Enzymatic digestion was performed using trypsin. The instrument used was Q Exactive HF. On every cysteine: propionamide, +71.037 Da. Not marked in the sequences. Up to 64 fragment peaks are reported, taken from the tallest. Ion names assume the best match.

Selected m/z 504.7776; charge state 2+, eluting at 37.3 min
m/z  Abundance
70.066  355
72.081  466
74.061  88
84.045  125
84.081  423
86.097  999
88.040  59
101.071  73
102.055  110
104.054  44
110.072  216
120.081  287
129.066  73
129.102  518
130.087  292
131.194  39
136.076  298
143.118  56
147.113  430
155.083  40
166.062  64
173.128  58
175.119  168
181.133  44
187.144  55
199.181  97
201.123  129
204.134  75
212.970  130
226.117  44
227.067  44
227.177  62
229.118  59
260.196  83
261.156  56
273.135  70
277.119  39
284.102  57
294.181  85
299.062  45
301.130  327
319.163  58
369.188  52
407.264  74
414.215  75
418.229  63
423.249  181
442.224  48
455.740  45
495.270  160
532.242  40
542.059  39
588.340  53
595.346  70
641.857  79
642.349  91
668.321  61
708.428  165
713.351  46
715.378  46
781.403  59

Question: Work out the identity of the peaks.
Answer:
- 147.113: y1
- 294.181: y2
- 407.264: y3
- 595.346: y5
- 708.428: y6
- 423.249: y7²⁺
- 301.130: b2
- 414.215: b3
- 715.378: b6
- 129.102: y1-H2O
- 130.087: y1-NH3
- 273.135: a2
- 173.128: internal IS-CO
- 201.123: internal IS
- 74.061: Imm-T
- 84.081: Imm-K-NH3
- 86.097: Imm-L/I
- 110.072: Imm-H
- 120.081: Imm-F
- 136.076: Imm-Y

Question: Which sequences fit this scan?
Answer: YHISTIFK - confident

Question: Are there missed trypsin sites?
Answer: The peptide contains none.

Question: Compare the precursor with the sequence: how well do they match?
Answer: m/z (calc) = 504.7793; error = -3.3 ppm.

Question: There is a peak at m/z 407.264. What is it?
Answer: The peak at m/z 407.264 comes from y3, that is, the last 3 residues (IFK), charge 1+.